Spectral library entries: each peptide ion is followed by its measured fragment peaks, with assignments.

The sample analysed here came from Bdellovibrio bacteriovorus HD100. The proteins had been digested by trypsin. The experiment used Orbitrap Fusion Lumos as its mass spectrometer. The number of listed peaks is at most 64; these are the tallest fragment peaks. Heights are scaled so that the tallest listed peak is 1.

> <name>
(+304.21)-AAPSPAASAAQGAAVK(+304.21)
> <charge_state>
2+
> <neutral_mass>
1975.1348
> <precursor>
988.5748
       质荷比       相对强度         归属
================================
   226.811       0.29
   226.827       0.84
   238.741       0.10
   348.256       0.15         a1
   376.250       0.52         b1
   410.955       0.08
   447.288       1.00         b2
   451.283       0.10
   451.317       0.46         y1
   550.388       0.26         y2
   621.423       0.23         y3
   631.372       0.20         b4
   745.342       0.11
   749.483       0.23         y5
   799.466       0.12         b6
   801.442       0.10
   870.495       0.13         b7
   877.536       0.13         y6
   948.581       0.11         y7
  1099.608       0.14        b10
  1106.644       0.18         y9
  1155.871       0.10
  1164.843       0.09
  1178.688       0.09
  1227.664       0.10        b11
  1346.781       0.22
  1444.674       0.09
  1526.813       0.11
  1530.867       0.26
  1816.002       0.23
//
Conf.: 0.99

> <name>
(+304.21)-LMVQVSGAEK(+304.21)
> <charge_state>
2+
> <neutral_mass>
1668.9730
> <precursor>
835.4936
       质荷比       相对强度         归属
================================
   226.812       0.14
   226.828       0.29
   230.170       0.21
   232.176       0.04
   233.181       0.11
   304.230       0.03
   305.213       0.30 cleaved tag
   359.173       0.07   int. MVQ
   388.288       0.09
   390.303       0.29         a1
   417.296       0.03
   418.298       0.89         b1
   451.319       0.47         y1
   521.344       0.07         a2
   548.337       0.03
   549.339       0.83         b2
   580.362       0.29         y2
   620.414       0.09         a3
   635.316       0.04
   648.407       0.72         b3
   651.399       0.15         y3
   665.434       0.04
   708.421       0.40         y4
   719.406       0.04
   748.469       0.10         a4
   776.464       0.88         b4
   794.452       0.03
   795.452       0.91         y5
   826.485       0.12 prec-H2O²⁺
   847.540       0.07         a5
   875.532       0.52         b5
   894.520       0.46         y6
   944.551       0.03     b6-H2O
   962.564       0.22         b6
  1001.576       0.04     b7-H2O
  1004.567       0.07     y7-H2O
  1005.556       0.17     y7-NH3
  1010.598       0.03
  1019.586       0.12         b7
  1022.579       0.41         y7
  1062.630       0.04         a8
  1090.624       0.21         b8
  1091.545       0.02
  1121.646       0.26         y8
  1191.669       0.02         a9
  1204.628       0.02
  1219.663       0.20         b9
  1234.665       0.03     y9-H2O
  1237.677       0.05
  1252.686       0.32         y9
  1276.664       0.03
  1365.771       0.11
  1437.804       0.09
  1440.816       0.08
  1490.836       0.05
  1491.824       0.09
  1496.844       0.06
  1497.847       0.08
  1507.848       0.03
  1508.843       1.00
  1513.858       0.46
  1514.860       0.51
  1515.856       0.53
  1516.093       0.03
//
Conf.: 0.99

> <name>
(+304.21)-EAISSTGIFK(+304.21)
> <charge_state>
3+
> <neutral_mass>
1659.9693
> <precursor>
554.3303
       质荷比       相对强度         归属
================================
   120.081       0.17     imm. F
   210.087       0.02
   222.087       0.02
   226.811       0.06
   226.827       0.15
   228.098       0.03
   230.170       0.03
   233.180       0.03
   240.098       0.07
   295.694       0.02
   299.697       0.05       y2²⁺
   301.058       0.02
   305.213       0.05 cleaved tag
   309.693       0.03
   344.203       0.06
   353.208       0.17
   357.067       0.03
   378.714       0.03
   387.719       0.02
   388.288       0.05
   420.232       0.06
   429.237       0.13
   434.256       0.11         b1
   443.752       0.05
   450.317       0.04
   451.319       0.64         y1
   457.747       0.04
   466.754       0.06
   477.298       0.03         a2
   504.310       0.08
   505.293       0.59         b2
   576.385       0.01
   590.383       0.07         a3
   597.385       0.05
   598.388       1.00         y2
   603.376       0.08
   617.376       0.03
   618.377       0.57         b3
   687.399       0.09     b4-H2O
   705.409       0.26         b4
   711.472       0.08         y3
   717.466       0.02
   756.419       0.02
   764.449       0.02         a5
   768.494       0.10         y4
   774.432       0.13     b5-H2O
   792.442       0.08         b5
   832.492       0.04
   849.497       0.01
   857.473       0.02
   865.493       0.01         a6
   874.477       0.02
   875.478       0.06     b6-H2O
   893.490       0.06         b6
   906.481       0.04
   914.494       0.03
   932.496       0.13     b7-H2O
   947.559       0.01
   949.509       0.01
   950.510       0.37         b7
   960.554       0.02
  1035.599       0.01         a8
  1063.591       0.02         b8
  1328.860       0.01
//
Conf.: 0.99

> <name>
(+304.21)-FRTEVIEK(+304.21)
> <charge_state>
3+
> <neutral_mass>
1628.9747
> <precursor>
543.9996
       质荷比       相对强度         归属
================================
   226.817       0.21
   226.832       0.05
   230.170       0.05
   233.181       0.07
   304.695       0.04       b2²⁺
   305.215       0.12 cleaved tag
   323.225       0.08
   388.288       0.06
   402.222       0.03
   405.743       0.07
   419.740       0.19       b4²⁺
   440.785       0.04
   451.320       0.24         y1
   452.282       0.04         b1
   455.277       0.06
   468.780       0.03
   469.277       0.05       b5²⁺
   525.818       0.07       b6²⁺
   539.316       0.05
   562.351       0.04     y2-H2O
   580.362       0.22         y2
   590.339       0.11       b7²⁺
   599.344       0.19
   605.360       0.04
   652.404       0.04
   653.874       0.03
   663.390       0.11
   690.896       0.03
   692.405       0.07     b3-NH3
   693.447       0.14         y3
   699.405       0.09
   726.413       0.14
   734.418       0.17
   734.924       1.00
   735.424       1.00
   737.432       0.37
   737.935       0.46
   738.436       0.69
   821.449       0.18     b4-NH3
   838.477       0.07         b4
   920.518       0.11     b5-NH3
   921.549       0.04         y5
   937.544       0.05         b5
  1018.535       0.06
  1022.623       0.06
  1036.543       0.04
  1037.549       0.06
  1050.621       0.05         b6
  1147.609       0.04
  1151.676       0.06         a7
  1179.664       0.08         b7
  1197.680       0.05
  1236.673       0.07
  1238.659       0.03
  1246.704       0.05
  1290.677       0.10
  1293.688       0.03
  1307.706       0.40
  1309.711       0.36
  1317.737       0.15
  1319.753       0.19
  1321.745       0.30
  1335.708       0.09
  1349.734       0.09
//
Conf.: 0.99

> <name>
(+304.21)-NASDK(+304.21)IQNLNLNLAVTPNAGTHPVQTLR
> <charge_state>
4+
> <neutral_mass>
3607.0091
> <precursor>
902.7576
       质荷比       相对强度         归属
================================
   110.071       0.09     imm. H
   212.103       0.08    int. PN
   226.824       0.40
   228.134       0.13    int. NL
   233.180       0.04
   243.108       0.06    int. QN
   305.213       0.05 cleaved tag
   342.176       0.08   int. NLN
   356.193       0.05   int. IQN
   375.558       0.05
   389.249       0.06         y3
   419.257       0.05         b1
   425.747       0.05       y7²⁺
   455.260       0.07  int. NLNL
   493.954       0.06
   494.286       0.09
   504.783       0.07       y9²⁺
   517.309       0.06         y4
   531.646       0.27
   540.302       0.07      y10²⁺
   562.832       0.36       b5²⁺
   578.266       0.09 int. PNAGTH
   597.323       0.06      y11²⁺
   607.354       0.50
   619.372       0.54       b6²⁺
   645.848       0.56      y12²⁺
   683.064       0.45
   683.400       0.82       b7²⁺
   701.067       0.07
   701.403       0.13
   713.429       0.71         y6
   740.424       0.57       b8²⁺
   782.972       0.06
   796.966       0.55       b9²⁺
   845.977       0.05
   850.485       0.15         y7
   853.485       0.05
   853.986       0.71      b10²⁺
   896.530       0.06
   898.509       0.07 prec-NH3⁴⁺
   898.752       0.06 prec-NH3⁴⁺+i
   910.529       0.24      b11²⁺
   959.034       0.18  b12-NH3²⁺
   967.550       0.68      b12²⁺
  1008.555       0.25         y9
  1024.096       0.28      b13²⁺
  1051.101       0.12  b14-NH3²⁺
  1059.611       0.31      b14²⁺
  1079.598       0.10        y10
  1109.145       0.05      b15²⁺
  1109.650       0.15
  1144.291       0.05
  1150.298       0.04
  1160.175       0.05
  1193.636       0.13        y11
  1204.613       0.05
  1273.678       0.10
  1290.691       1.00        y12
  1347.699       0.06
  1391.733       0.36        y13
  1490.790       0.17        y14
  1561.838       0.11        y15
  2947.794       0.05
  2981.454       0.15
//
Conf.: 0.99

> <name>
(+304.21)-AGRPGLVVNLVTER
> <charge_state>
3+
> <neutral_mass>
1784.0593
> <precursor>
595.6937
       质荷比       相对强度         归属
================================
   175.118       0.21         y1
   226.821       0.21
   231.097       0.03    int. TE
   268.165       0.02   int. PGL
   269.124       0.02
   295.190       0.10       b3²⁺
   304.161       0.02         y2
   305.214       0.02 cleaved tag
   306.165       0.02
   327.202       0.03   int. VNL
   335.203       0.03   b4-NH3²⁺
   363.714       0.04   b5-NH3²⁺
   367.234       0.02  int. PGLV
   370.171       0.02
   376.251       0.04         b1
   388.182       0.04     y3-NH3
   400.745       0.04
   405.208       0.04         y3
   420.257       0.02   b6-NH3²⁺
   428.238       0.03
   429.236       0.02
   434.257       0.03
   450.275       0.02
   451.320       0.08
   464.306       0.03
   478.303       0.04       b7²⁺
   504.281       0.05         y4
   527.839       0.05       b8²⁺
   572.347       0.07     b3-NH3
   584.859       0.26       b9²⁺
   611.324       0.06
   617.359       0.05         y5
   627.403       0.09
   641.400       0.26      b10²⁺
   660.426       0.02
   668.392       0.02  y12-NH3²⁺
   690.935       0.10      b11²⁺
   714.376       0.03     y6-NH3
   719.449       0.03
   726.421       0.13     b5-NH3
   731.403       0.10         y6
   732.456       0.04  b12-H2O²⁺
   741.456       0.05      b12²⁺
   776.949       0.02
   778.952       0.02
   790.958       0.04
   803.953       0.14
   812.467       1.00     y7-H2O
   814.977       0.32
   815.477       0.47
   830.472       0.19         y7
   929.538       0.10         y8
   938.572       0.02     b7-NH3
  1013.581       0.02
  1028.592       0.07
  1029.595       0.14
  1033.604       0.04
  1042.617       0.02         y9
  1099.647       0.04        y10
  1168.711       0.02         b9
  1196.696       0.32        y11
  1219.722       0.02
  1392.797       0.02    y13-NH3
  1449.820       0.03
//
Conf.: 0.99